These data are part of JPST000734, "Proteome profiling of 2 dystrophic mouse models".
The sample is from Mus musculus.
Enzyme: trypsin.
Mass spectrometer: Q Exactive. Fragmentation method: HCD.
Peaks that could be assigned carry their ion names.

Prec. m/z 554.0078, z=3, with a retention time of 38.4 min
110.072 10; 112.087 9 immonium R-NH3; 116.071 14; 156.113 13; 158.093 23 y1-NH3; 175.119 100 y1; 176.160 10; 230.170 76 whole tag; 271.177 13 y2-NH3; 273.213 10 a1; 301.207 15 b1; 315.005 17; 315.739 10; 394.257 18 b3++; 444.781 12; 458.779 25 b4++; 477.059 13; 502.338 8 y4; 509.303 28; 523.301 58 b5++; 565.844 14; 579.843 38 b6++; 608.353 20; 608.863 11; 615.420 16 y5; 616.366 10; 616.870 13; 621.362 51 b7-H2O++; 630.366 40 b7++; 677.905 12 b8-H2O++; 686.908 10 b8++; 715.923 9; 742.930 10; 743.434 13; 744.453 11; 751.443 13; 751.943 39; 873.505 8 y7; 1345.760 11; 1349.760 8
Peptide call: (+229.16)-AK(+229.16)EEELTLLR, probability 99%
Formula: C68[13C]8H132N16[15N]2O22
Precursor mass error: +2.6 ppm
Explained intensity: 63%
Backbone bonds with an ion: 8 of 9
From protein: Myosin XVIIIb (Myo18b, E9PV66)
Location: 1446-1455
Neutral mass: 1659.002 Da
Residues whose order the peaks leave open: K2-E3